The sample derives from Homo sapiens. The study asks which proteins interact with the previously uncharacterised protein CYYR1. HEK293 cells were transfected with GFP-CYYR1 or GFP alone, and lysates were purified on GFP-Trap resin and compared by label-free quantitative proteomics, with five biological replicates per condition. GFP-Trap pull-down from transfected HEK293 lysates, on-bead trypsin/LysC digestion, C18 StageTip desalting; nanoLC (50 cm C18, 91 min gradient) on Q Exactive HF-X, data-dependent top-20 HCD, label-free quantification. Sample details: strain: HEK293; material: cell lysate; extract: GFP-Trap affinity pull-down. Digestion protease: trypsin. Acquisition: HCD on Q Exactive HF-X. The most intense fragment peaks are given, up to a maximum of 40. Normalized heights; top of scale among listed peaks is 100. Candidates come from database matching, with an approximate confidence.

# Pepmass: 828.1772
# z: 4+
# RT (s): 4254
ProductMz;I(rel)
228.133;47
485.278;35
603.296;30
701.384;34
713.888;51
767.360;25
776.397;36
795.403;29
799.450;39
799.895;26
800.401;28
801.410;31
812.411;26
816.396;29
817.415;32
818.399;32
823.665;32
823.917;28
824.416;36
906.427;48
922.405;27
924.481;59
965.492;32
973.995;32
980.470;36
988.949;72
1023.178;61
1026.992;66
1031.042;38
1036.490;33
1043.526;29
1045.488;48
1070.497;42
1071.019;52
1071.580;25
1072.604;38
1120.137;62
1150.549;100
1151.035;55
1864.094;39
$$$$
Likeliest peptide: QRHNITLLWDREVADVLVDGYNVHYGAR
P(correct): 0.60
Next best: other - 0.40
Annotated peaks: 603.296 = y5, 816.396 = y7, 823.665 = p-H2O^4+, 823.917 = p-NH3^4+, 924.481 = b15^2+, 965.492 = b16-NH3^2+, 973.995 = b16^2+, 1036.490 = y9, 1071.580 = b18-NH3^2+